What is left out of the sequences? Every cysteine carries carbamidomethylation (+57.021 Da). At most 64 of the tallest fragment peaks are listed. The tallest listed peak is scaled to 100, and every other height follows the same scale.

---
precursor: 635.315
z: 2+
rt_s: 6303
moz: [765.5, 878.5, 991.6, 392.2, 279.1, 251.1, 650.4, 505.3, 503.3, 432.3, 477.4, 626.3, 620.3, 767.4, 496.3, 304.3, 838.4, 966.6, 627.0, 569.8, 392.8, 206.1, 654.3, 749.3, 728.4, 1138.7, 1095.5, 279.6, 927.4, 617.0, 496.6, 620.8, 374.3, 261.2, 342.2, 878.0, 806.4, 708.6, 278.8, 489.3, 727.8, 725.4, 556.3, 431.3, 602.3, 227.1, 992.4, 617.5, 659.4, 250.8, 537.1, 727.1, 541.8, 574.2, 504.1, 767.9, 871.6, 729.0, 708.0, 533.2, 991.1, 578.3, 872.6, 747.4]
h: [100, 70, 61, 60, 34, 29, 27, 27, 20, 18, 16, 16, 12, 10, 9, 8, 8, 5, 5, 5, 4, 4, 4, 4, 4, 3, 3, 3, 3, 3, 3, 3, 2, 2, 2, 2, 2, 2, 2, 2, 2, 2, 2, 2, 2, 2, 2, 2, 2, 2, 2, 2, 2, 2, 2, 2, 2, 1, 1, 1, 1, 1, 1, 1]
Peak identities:
304.3: y2
432.3: y3
503.3: y4
650.4: y5
765.5: y6
878.5: y7
991.6: y8
496.3: y8++
1138.7: y9
569.8: y9++
279.1: b2
392.2: b3
505.3: b4
620.3: b5
767.4: b6
838.4: b7
966.6: b8
1095.5: b9
261.2: b2-H2O
374.3: b3-H2O
749.3: b6-H2O
251.1: a2
477.4: a4
626.3: p-H2O++
504.1: y4 iso1
992.4: y8 iso1
Suggested sequence: MFLIDFAQER
Probability correct: 0.99
PTMs: none; Theoretical neutral mass: 1268.6223 Da; Share of listed intensity explained: 87%; Cleavages seen: 9 of 9; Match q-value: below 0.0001; Source protein: Glutamate synthase [NADH] (AB1Y20_018047, A0AB34JQM8); Location: 446-455; Protein's organism: Prymnesium parvum; Measured neutral mass: 1268.615 Da; Order taken from the database: none

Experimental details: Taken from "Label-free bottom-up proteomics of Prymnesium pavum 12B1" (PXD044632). The origin of the sample is Prymnesium parvum. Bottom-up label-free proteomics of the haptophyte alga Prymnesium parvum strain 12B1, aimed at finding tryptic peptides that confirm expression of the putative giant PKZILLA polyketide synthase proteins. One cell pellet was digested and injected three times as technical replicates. Experimental condition: strain: 12B1; material: lyophilized cell pellet; extract: tryptic peptides (urea/SDS lysate). Digested with trypsin. MS2 spectra: CID, acquired on Orbitrap Fusion. Fragments were measured at unit resolution, so match them within 0.5 m/z.